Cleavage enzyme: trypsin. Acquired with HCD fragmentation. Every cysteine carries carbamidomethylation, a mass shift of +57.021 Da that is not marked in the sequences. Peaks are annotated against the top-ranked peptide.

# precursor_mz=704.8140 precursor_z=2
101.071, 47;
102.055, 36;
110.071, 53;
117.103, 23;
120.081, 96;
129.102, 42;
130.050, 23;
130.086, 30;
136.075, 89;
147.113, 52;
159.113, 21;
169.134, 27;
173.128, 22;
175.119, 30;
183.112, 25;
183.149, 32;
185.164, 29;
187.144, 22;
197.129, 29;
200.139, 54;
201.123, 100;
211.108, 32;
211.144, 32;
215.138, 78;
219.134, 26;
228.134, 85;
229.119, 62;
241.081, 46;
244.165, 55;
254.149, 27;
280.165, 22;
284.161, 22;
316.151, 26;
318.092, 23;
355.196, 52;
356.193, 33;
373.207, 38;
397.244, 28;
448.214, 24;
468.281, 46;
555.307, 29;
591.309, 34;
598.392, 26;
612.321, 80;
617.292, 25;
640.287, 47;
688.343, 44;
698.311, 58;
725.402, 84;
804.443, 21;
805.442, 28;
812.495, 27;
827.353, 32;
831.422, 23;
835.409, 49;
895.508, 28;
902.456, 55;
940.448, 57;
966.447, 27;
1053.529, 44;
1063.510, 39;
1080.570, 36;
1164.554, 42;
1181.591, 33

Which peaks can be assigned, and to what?
y1 +K at 147.113; y2 +P at 244.165; y7 at 688.343; y8 +F at 835.409; y9 +M at 966.447; y10 +P at 1063.510; y12++ +ES at 640.287; b1 +[Acetyl]-S at 130.050; y1-H2O at 129.102; y1-NH3 at 130.086; b2-H2O at 241.081; a1 at 102.055; F immonium at 120.081

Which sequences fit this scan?
[Acetyl]-SESPMFAANGMPK (0.99)

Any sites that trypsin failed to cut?
Zero.

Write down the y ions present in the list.
y1, y2, y7, y8, y9, y10 and y12.